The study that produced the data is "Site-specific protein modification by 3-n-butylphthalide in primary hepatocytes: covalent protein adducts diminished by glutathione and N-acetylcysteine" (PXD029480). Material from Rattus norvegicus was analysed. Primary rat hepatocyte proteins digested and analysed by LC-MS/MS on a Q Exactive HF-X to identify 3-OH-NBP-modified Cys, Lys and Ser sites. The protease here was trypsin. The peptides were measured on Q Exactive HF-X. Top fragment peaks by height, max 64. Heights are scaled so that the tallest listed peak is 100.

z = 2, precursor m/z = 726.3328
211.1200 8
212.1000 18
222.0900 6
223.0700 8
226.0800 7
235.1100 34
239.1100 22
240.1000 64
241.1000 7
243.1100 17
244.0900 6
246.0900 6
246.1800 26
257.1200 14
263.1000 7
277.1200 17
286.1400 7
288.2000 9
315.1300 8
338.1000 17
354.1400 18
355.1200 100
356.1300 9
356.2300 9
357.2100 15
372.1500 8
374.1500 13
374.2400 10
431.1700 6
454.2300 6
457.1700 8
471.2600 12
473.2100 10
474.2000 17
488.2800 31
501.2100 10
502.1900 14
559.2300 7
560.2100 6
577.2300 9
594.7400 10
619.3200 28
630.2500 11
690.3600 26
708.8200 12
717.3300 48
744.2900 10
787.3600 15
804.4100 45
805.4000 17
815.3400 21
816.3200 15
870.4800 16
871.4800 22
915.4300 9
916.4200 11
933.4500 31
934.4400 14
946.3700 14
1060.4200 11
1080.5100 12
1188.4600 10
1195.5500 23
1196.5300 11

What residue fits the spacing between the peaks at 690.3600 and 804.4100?
The spacing comes out at 114.0500. That corresponds to asparagine (N), residue mass 114.0429.

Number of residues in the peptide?
It has 12 residues.

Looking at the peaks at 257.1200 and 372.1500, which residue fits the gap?
The residue mass of aspartate (D) is 115.0269, which matches the gap of 115.0300.

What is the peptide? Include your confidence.
QQDFENAMNQVK - high, 99%

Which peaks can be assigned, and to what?
355.12,b3-NH3
240.10,b2-NH3
717.33,prec-H2O^2+
804.41,y7
933.45,y8
488.28,y4
619.32,y5
246.18,y2
690.36,y6
1195.55,y10
239.11,b2-H2O
815.34,b7-H2O
354.14,b3-H2O
243.11,int NQ
357.21,y3-NH3
816.32,b7-NH3
257.12,b2
502.19,b4-NH3
946.37,b8-H2O
374.15,int MNQ
1080.51,y9
471.26,y4-NH3
630.25,b5-H2O
916.42,y8-NH3
1060.42,b9-H2O
744.29,b6-H2O
1188.46,b10-H2O
374.24,y3
501.21,b4-H2O
915.43,y8-H2O
356.23,y3-H2O
372.15,b3
315.13,int ENA
263.10,int DF
431.17,int NAMN
246.09,int MN
244.09,int QD